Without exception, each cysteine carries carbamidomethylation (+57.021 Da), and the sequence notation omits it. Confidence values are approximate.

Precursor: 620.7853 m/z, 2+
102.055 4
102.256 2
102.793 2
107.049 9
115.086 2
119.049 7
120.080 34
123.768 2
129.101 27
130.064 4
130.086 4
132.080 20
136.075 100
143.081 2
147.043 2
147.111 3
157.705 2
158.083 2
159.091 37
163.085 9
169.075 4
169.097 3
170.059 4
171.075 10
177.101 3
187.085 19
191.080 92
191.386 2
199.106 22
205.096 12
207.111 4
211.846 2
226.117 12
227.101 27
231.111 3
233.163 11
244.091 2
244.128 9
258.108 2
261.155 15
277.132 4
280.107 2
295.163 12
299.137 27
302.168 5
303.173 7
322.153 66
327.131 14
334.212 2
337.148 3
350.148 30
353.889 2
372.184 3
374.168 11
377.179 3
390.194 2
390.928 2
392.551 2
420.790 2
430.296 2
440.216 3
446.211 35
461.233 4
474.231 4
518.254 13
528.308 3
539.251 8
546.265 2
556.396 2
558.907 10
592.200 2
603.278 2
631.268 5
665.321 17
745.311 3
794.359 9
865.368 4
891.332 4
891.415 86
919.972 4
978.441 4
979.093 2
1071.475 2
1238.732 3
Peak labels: 147.111 [y1], 261.155 [y2], 390.194 [y3], 461.233 [y4], 518.254 [y5], 665.321 [y6], 794.359 [y7], 891.415 [y8], 446.211 [y8^2], 539.251 [y9^2], 350.148 [b2], 129.101 [y1-18], 130.086 [y1-17], 244.128 [y2-17], 372.184 [y3-18], 322.153 [a2], 177.101 [internal FG-28], 199.106 [internal PE-28], 205.096 [internal FG], 227.101 [internal PE], 244.091 [internal EN], 258.108 [internal GAE], 374.168 [internal PEF], 631.268 [internal PEFGAE], 102.055 [imm. E], 120.080 [imm. F], 136.075 [imm. Y], 159.091 [imm. W]
Top candidate: YWPEFGAENK
Match probability: 0.99
Next best: none in contention
PTMs: none
Formula: C59H77N13O17
Precursor error: +0.0 ppm
Matched intensity: 61%
Cleavages seen: 9 of 9
From protein: Beta-lactamase domain-containing protein (Bm18095, A0A4E9F445)
Protein's organism: Brugia malayi
Measured neutral mass: 1239.556 Da
Stretches of unproven order: none

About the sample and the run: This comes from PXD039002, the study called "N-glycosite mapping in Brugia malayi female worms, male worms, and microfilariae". The sample was taken from Brugia malayi. The proteins were cleaved with trypsin. Instrument = Q Exactive; fragmentation = HCD.